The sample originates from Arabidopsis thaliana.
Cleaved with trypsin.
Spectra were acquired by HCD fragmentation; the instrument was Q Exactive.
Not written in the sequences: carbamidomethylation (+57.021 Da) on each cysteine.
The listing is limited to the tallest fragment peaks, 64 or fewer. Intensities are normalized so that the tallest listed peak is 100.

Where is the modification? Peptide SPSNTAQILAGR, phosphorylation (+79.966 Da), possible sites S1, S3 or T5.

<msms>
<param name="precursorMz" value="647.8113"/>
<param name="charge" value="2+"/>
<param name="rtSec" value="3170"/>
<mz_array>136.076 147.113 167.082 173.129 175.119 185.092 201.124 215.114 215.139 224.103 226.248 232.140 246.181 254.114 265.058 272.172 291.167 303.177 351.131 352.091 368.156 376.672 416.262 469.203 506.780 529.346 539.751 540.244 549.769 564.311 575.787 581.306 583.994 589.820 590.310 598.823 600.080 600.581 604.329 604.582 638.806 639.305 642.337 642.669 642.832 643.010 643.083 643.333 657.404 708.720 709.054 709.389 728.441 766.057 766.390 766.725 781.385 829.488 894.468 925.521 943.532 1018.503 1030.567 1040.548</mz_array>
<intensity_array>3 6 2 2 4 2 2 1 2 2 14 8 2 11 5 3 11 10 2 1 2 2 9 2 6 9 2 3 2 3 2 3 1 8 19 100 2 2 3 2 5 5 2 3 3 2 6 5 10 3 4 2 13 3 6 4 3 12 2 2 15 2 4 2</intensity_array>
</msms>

S1 fits b2 at 265.058, y11^2 at 564.311 and y10 at 1030.567; the alternative, S3, fails to. Evidence: b2 at 265.058, y8 at 829.488 and y9 at 943.532. Fits S1. Does not fit T5. Modification site S1, peptide S[Phospho]PSNTAQILAGR.

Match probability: 0.99
Peak assignments: 175.119 [y1] | 232.140 [y2] | 303.177 [y3] | 416.262 [y4] | 529.346 [y5] | 657.404 [y6] | 728.441 [y7] | 829.488 [y8] | 943.532 [y9] | 1030.567 [y10] | 564.311 [y11^2] | 265.058 [b2] | 352.091 [b3] | 215.114 [y2-NH3] | 925.521 [y9-H2O] | 506.780 [y10-H2O^2] | 167.082 [b2-H3PO4] | 254.114 [b3-H3PO4] | 368.156 [b4-H3PO4] | 469.203 [b5-H3PO4] | 540.244 [b6-H3PO4] | 781.385 [b8-H3PO4] | 894.468 [b9-H3PO4] | 598.823 [precursor-H3PO4^2] | 638.806 [precursor-H2O^2] | 185.092 [PS internal] | 639.305 [precursor-H2O^2 M+1]